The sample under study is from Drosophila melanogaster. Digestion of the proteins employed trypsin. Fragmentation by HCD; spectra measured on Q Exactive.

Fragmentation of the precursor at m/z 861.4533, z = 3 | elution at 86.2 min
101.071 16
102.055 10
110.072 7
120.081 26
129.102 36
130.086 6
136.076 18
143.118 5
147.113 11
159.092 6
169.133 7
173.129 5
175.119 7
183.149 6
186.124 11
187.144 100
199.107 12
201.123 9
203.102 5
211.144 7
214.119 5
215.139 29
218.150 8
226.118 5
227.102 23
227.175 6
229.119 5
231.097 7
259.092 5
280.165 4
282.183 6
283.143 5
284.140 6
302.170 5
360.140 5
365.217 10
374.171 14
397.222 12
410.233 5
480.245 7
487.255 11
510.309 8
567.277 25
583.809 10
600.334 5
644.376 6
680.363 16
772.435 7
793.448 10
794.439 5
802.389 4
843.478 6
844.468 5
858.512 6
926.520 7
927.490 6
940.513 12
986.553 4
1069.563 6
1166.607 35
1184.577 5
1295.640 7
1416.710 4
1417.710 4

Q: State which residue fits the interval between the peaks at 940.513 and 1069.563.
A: Spacing 129.050 -> glutamate (E), residue mass 129.043.

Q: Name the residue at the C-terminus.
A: Lysine, K.

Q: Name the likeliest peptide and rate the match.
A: TISFKPLAQATEEPEFLISDFAK
Confidence: 99%

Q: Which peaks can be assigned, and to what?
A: y1 = 147.113, y2 = 218.150, y3 = 365.217, y4 = 480.245, y5 = 567.277, y5^2+ = 284.140, y6 = 680.363, y7 = 793.448, y7^2+ = 397.222, y8 = 940.513, y9 = 1069.563, y10 = 1166.607, y10^2+ = 583.809, y11 = 1295.640, b2 = 215.139, b3 = 302.170, b8 = 858.512, b9 = 986.553, y1-H2O = 129.102, y1-NH3 = 130.086, y2-NH3 = 201.123, b5-H2O^2+ = 280.165, a2 = 187.144, internal PL-CO = 183.149, internal EP-CO = 199.107, internal TE-CO = 203.102, internal PL = 211.144, internal EP = 227.102, internal LI = 227.175, internal TE = 231.097, internal EE = 259.092, internal PLA = 282.183, internal TEE = 360.140, internal PEF = 374.171, internal PEFL = 487.255, internal PEFLI = 600.334, imm. Q = 101.071, imm. E = 102.055, imm. F = 120.081

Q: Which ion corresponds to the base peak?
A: Identity of m/z 187.144: a2 - the first 2 residues (TI), charge 1+, minus CO.

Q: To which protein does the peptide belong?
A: E1 ubiquitin-activating enzyme (Uba1, Q8T0L3), residues 445 to 467.